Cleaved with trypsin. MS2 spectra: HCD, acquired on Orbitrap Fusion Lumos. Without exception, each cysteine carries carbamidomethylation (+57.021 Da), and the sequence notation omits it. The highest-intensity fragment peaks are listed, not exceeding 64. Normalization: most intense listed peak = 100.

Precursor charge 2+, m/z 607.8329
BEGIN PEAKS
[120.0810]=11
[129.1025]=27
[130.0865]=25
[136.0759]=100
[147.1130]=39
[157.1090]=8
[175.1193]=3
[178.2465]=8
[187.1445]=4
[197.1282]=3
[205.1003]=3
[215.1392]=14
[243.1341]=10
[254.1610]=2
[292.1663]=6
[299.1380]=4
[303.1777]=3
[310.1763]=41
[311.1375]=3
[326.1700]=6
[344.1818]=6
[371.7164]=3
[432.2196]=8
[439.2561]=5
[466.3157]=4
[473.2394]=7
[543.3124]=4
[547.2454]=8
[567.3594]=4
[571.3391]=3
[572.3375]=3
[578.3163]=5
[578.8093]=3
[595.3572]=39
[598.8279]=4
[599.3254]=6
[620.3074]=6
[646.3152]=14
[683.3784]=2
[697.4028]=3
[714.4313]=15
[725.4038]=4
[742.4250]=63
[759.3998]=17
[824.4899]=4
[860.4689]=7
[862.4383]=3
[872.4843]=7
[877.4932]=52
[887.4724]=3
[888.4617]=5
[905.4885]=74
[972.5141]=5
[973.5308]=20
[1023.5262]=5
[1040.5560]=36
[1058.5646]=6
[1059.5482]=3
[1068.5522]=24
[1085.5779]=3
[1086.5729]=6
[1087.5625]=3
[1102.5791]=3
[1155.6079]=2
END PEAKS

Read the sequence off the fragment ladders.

Precursor record: m/z 607.8329 | charge 2+ | neutral mass 1213.651 Da.

Take water plus a proton (19.018) as the start and read the y series from the C-terminus:
y1 147.1130: +128.0952 = K
y2 310.1763: +163.0633 = Y
y3 473.2394: +163.0631 = Y
y4 620.3074: +147.0680 = F
y6 862.4383: +242.1309 = a gap, perhaps E + L/I, or K + N
y8 1058.5646: +196.1263 = a gap, perhaps P + V
Subtract the last y ion from the whole peptide (MH+): 156.09 = R

b series | from N-terminus | start H+ (1.007):
b2 254.1610: +253.1537 = a gap, perhaps P + R
b4 466.3157: +212.1547 = a gap, perhaps L/I + V
b5 595.3572: +129.0415 = E
b6 742.4250: +147.0678 = F
b7 905.4885: +163.0635 = Y
b8 1068.5522: +163.0637 = Y
Step from the final b ion to the whole peptide (MH+ - H2O): 128.10 = K

Given the precursor mass, the b ion at 254.1610 and the y ion at 1058.5646 break bonds that are 97.06 apart: P
Given the precursor mass, the b ion at 254.1610 and the y ion at 862.4383 break bonds that are 99.07 apart: V
Given the precursor mass, the b ion at 466.3157 and the y ion at 862.4383 break bonds that are 113.09 apart: L/I

The peptide RPVLEFYYK is the match, with a theoretical mass of 1213.650 Da. These steps cannot tell L from I.

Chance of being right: 0.99
Fragment annotation: y1 (147.1130); y2 (310.1763); y3 (473.2394); y4 (620.3074); y6 (862.4383); y8 (1058.5646); b2 (254.1610); b4 (466.3157); b5 (595.3572); b6 (742.4250); b6^2+ (371.7164); b7 (905.4885); b8 (1068.5522); y1-H2O (129.1025); y1-NH3 (130.0865); y2-H2O (292.1663); b6-NH3 (725.4038); b7-H2O (887.4724); b7-NH3 (888.4617); a5 (567.3594); a6 (714.4313); a7 (877.4932); a8 (1040.5560); precursor-H2O^2+ (598.8279); precursor-NH3^2+ (599.3254); int PV (197.1282); int FY (311.1375); int PVLE (439.2561); Imm-F (120.0810); Imm-Y (136.0759)
Apparently also in the isolation window: IETLLVDEGAR [z=2] - y1 (175.1193); b2 (243.1341); y3 (303.1777); b3 (344.1818); y4 (432.2196); y5 (547.2454); y6 (646.3152); y7 (759.3998); y8 (872.4843); y9 (973.5308); y10 (1102.5791)